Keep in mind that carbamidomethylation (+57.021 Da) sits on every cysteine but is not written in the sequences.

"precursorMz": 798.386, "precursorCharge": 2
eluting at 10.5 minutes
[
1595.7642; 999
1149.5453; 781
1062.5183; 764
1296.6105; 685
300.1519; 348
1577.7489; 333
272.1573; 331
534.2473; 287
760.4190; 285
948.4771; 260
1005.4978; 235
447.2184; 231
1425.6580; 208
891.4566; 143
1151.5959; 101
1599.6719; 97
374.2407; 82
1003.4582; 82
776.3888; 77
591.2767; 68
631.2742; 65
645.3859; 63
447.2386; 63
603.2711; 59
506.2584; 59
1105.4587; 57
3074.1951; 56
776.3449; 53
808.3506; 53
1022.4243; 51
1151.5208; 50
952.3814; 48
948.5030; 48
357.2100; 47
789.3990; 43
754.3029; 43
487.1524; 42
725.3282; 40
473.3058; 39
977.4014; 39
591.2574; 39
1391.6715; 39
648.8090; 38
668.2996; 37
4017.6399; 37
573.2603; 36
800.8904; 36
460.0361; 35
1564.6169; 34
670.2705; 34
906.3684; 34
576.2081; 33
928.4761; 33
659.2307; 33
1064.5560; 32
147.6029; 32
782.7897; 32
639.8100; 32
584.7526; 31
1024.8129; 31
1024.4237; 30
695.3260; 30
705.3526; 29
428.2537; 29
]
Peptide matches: no confident match
Precursor neutral mass: 1594.757 Da

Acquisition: The origin of the sample is Mus musculus. The study maps the interaction partners of the meiotic protein TESMIN in mouse testicular germ cells. Transgenic mice expressing TESMIN fused to BioID2 or TurboID, on Tesmin knockout or heterozygous backgrounds, were compared with wild type. Anti-FLAG immunoprecipitation and streptavidin pull-down of biotinylated proteins were followed by mass spectrometry; biotin was supplied in culture medium or by injection. Protein cleavage by trypsin. Instrument used: timsTOF Pro.